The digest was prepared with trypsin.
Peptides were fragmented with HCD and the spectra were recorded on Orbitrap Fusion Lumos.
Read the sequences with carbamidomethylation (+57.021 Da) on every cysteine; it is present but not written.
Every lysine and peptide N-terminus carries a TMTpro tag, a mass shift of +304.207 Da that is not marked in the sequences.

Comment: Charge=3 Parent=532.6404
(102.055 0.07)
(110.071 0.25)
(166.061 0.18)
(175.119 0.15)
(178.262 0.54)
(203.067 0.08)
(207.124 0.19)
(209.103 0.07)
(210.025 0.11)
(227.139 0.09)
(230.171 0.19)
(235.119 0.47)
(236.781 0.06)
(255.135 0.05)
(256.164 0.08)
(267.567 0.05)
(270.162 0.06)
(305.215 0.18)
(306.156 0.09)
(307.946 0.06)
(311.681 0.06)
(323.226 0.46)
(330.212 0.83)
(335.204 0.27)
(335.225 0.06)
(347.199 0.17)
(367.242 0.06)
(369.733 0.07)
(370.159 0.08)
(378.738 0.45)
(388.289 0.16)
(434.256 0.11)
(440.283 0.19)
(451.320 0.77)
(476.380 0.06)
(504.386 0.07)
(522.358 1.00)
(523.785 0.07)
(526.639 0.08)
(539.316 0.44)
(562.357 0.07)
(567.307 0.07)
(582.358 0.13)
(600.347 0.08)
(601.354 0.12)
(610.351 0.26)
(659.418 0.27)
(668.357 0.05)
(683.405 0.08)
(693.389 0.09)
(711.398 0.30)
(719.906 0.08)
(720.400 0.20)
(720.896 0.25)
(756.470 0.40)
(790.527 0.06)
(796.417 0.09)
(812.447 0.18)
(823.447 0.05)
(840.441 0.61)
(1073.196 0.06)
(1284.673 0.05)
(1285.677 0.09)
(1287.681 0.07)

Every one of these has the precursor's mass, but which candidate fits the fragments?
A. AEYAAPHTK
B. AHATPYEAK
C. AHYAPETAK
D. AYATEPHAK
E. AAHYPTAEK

The answer is AYATEPHAK, option D. Matched fragment ions of the b and y series: 2 for A, 2 for B, 2 for C, 10 for D and 1 for E.

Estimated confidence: confident, 99%
Peak labels: imm. E = 102.055, imm. H = 110.071, int(PH-CO) = 207.124, int(HA) = 209.103, int(PH) = 235.119, whole tag = 305.215, int(PHA) = 306.156, y3++ = 330.212, y4++ = 378.738, y5-H2O++ = 434.256, y1 = 451.320, y2 = 522.358, prec-H2O+++ = 526.639, b2 = 539.316, a3 = 582.358, b3 = 610.351, y3 = 659.418, a4 = 683.405, b4-H2O = 693.389, b4 = 711.398, y4 = 756.470, a5 = 812.447, b5 = 840.441